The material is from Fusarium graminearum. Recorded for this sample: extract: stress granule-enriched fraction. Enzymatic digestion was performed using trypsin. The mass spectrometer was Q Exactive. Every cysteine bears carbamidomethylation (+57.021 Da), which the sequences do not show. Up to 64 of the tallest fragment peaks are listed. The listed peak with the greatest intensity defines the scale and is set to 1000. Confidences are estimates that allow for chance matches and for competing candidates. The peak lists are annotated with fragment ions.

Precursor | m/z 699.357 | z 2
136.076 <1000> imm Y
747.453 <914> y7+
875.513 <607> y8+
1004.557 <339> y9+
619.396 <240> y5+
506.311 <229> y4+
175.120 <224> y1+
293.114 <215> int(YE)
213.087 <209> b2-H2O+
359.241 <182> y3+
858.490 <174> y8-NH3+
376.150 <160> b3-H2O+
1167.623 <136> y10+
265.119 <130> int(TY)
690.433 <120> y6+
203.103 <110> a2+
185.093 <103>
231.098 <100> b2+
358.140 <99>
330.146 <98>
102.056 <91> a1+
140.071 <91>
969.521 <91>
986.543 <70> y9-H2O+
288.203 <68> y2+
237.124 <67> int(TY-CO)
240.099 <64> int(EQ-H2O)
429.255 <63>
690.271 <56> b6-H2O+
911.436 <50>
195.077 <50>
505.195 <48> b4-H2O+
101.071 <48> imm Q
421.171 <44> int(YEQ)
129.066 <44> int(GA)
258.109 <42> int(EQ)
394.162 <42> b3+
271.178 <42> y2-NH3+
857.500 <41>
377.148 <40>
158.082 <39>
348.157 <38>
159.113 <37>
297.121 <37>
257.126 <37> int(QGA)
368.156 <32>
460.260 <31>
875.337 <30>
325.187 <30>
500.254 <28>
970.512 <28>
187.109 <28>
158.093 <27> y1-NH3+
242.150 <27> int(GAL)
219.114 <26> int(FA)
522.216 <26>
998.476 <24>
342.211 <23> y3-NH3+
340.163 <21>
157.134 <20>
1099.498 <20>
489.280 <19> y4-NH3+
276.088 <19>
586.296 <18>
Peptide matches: {"ETYEQGALFAIR": "99%"}
PTMs: none
Calculated mass: 1396.6987 Da
Cleavages seen: 10 of 11
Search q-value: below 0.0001
Protein: PCI domain-containing protein (FUG_LOCUS562620, A0A2H3GPT9)
Position in protein: 57-68
Neutral mass: 1396.699 Da